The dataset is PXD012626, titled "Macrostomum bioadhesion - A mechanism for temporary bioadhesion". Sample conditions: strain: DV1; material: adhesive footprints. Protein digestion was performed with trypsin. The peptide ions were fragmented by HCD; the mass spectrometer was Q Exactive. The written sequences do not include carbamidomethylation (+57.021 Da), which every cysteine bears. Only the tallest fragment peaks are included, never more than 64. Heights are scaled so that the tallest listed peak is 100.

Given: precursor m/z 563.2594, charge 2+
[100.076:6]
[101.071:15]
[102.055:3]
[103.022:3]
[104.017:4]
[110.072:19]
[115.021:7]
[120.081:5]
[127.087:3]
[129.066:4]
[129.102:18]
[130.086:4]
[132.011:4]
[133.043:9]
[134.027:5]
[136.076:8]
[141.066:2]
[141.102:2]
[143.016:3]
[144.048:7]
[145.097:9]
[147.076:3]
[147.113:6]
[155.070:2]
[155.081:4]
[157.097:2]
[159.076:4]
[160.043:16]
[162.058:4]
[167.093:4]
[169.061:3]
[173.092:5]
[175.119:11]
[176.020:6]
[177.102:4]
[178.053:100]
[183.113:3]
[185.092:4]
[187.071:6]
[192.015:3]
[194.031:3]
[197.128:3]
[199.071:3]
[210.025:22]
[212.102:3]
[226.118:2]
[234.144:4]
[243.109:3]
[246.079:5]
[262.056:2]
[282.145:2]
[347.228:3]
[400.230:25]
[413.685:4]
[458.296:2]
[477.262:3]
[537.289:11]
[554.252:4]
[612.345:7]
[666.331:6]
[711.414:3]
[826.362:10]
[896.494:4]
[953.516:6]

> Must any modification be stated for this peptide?
No, nothing to report.

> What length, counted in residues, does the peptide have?
9 residues in total.

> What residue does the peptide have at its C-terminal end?
R = arginine.

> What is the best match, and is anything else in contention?
* EGLCEHPQR [0.99]

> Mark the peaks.
y1	175.119
y3	400.230
y4	537.289
y5	666.331
y6	826.362
y6 2+	413.685
b2	187.071
b2-H2O	169.061
b3-H2O	282.145
a1	102.055
a2	159.076
precursor-H2O 2+	554.252
immonium Q	101.071
immonium H	110.072
immonium C(cam)	133.043

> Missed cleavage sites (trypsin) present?
The peptide contains none.